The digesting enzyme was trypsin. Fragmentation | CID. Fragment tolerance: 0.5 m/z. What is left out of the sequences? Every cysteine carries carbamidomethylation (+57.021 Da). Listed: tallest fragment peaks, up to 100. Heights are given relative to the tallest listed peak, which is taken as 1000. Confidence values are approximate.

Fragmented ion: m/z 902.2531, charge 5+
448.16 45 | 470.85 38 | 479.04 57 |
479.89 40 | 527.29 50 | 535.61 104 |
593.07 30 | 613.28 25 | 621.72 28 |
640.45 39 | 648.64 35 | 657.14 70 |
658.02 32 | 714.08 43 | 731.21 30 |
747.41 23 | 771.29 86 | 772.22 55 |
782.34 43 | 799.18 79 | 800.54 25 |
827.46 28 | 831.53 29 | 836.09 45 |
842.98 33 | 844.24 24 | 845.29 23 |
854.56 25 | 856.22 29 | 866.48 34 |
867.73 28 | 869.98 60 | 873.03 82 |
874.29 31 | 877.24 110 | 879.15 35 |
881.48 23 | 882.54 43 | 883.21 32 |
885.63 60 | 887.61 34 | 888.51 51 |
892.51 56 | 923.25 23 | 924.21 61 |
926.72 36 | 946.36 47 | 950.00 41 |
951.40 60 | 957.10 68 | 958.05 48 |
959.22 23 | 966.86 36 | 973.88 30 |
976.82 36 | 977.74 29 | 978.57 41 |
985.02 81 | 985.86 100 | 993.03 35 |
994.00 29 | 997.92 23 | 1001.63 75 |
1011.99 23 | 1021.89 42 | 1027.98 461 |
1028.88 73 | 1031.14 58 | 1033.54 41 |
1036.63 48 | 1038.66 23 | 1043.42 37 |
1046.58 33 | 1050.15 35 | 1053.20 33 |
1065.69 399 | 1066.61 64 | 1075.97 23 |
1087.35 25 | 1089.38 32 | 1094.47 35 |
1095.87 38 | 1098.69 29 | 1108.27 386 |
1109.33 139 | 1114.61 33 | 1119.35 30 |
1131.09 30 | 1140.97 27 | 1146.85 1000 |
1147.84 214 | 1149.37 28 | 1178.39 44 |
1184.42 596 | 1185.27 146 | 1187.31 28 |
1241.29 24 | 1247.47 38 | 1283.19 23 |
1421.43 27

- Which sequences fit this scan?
  RAAPFNNWLDGAIEDLQDVWLVHSVEETQSLLTAHEQFK
Chance of being right: 0.98
Other contenders: none close

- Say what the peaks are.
  535.61 = b9^2+, 771.29 = b7, 772.22 = b7 isotope, 985.02 = y25^3+, 1027.98 = y26^3+, 1065.69 = y27^3+, 1108.27 = y29^3+, 1146.85 = y30^3+, 1184.42 = y31^3+

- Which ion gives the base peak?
  m/z 1146.85 = y30^3+; the last 30 residues (DGAIEDLQDVWLVHSVEETQSLLTAHEQFK), charge 3+.

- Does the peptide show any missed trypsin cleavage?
  Missed cleavage count: 1; located after R1.